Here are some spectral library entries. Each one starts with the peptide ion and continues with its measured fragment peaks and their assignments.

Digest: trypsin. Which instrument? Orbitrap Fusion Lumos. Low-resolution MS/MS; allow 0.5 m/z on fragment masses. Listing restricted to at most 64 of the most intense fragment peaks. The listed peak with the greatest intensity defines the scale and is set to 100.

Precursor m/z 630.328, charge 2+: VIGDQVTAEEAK
185.24 18 a2
213.23 6 b2
218.32 2
270.27 1
286.21 1
301.20 2
329.27 1
347.21 2
385.31 2
400.28 2
402.29 1
414.23 1
429.46 1
476.37 4 y4
480.35 1
485.36 1
496.31 2
501.31 1
513.36 2
515.56 1
529.55 1
547.32 5 y5
572.21 2
581.00 6 y11++
585.68 2
589.65 1
595.37 1
612.38 2
621.09 2
648.41 18 y6
683.39 1
701.35 2
729.40 1
747.44 11 y7
812.44 1
830.45 2
857.45 1
858.48 5 y8-NH3
875.52 9 y8
883.46 1
901.45 2
990.52 8 y9
1029.50 5 y10-H2O
1030.56 1
1047.56 100 y10
1160.65 6 y11
Certainty: 99%

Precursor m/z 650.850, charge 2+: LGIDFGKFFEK
171.54 5
229.66 2
258.58 3
276.49 4
284.46 3
286.49 5
399.65 12
405.55 2
423.49 7
433.47 5
448.43 2
451.78 6
452.43 6
462.32 2
480.48 3
490.50 2
500.50 4
501.48 2
509.67 21 y8++
518.49 4 a5
546.59 2
552.51 2
556.96 2
566.21 27 y9++
570.48 14 y4
576.99 4
585.59 3
594.50 56 y10++
609.47 4
627.50 4
633.50 2
641.84 4
642.47 5
698.52 6 y5
708.50 2
731.57 3 b7
737.50 4 y6-H2O
742.50 4
755.51 40 y6
756.40 4 y6 isotope
765.56 3
774.54 2
831.70 2
850.57 2
855.53 2
860.55 4 b8-H2O
871.52 8
878.62 7 b8
884.58 4 y7-H2O
889.53 2
902.58 51 y7
912.59 3
984.58 3
997.71 2
999.57 9 y8-H2O
1007.63 2 b9-H2O
1017.61 100 y8
1025.57 8 b9
1041.55 5
1130.67 13 y9
1154.64 12 b10
1169.63 4 y10-H2O
1172.66 3
1187.65 28 y10
Certainty: 99%

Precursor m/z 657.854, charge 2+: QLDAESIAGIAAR
196.18 3
197.17 8
214.26 11 a2
224.19 3 b2-H2O
225.23 4 b2-NH3
242.19 6 b2
317.28 8 y3
339.24 6 b3-H2O
340.18 13 b3-NH3
357.25 6 b3
383.30 6
410.29 4 b4-H2O
411.28 14 b4-NH3
428.34 4 b4
430.36 4 y4
487.39 19 y5
512.31 4
539.33 5 b5-H2O
540.30 9 b5-NH3
553.22 4
558.44 40 y6
565.41 4
580.29 3
599.40 5
608.19 5
609.29 8
611.57 4
613.22 3
622.45 4
626.40 4 b6-H2O
627.43 8
639.63 5
640.43 12
643.46 5
649.11 100 precursor-H2O++
671.52 20 y7
685.56 5
691.47 7
709.42 5
722.40 7
740.54 6
758.52 62 y8
761.50 5
808.50 3
810.44 7 b8-H2O
813.53 4
824.42 4
826.49 4
854.71 4
865.44 9
869.65 5 y9-H2O
887.53 38 y9
901.57 3
926.56 4
935.50 4
953.48 6
958.57 25 y10
979.57 5
1051.59 5 b11-H2O
1055.60 4 y11-H2O
1073.60 87 y11
1083.55 4
1147.66 4
1186.69 10 y12
Certainty: 99%

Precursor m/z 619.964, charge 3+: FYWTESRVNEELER
159.08 3 W immonium
175.23 1
283.14 11 a2
311.20 3 b2
504.93 1
511.02 3
522.96 2
546.36 2
566.48 9 y9++
631.00 6 y10++
663.42 1
672.80 2
675.25 1
681.58 34 y11++
701.51 1
752.83 1
757.42 3
765.68 7 y12-H2O++
766.38 3
774.59 100 y12++
787.10 2
789.38 2
834.53 1
842.17 1
847.18 1
851.68 2
856.20 20 y13++
888.43 1 y7
944.20 2
994.70 1
1131.55 1 y9
1373.71 2
Certainty: 99%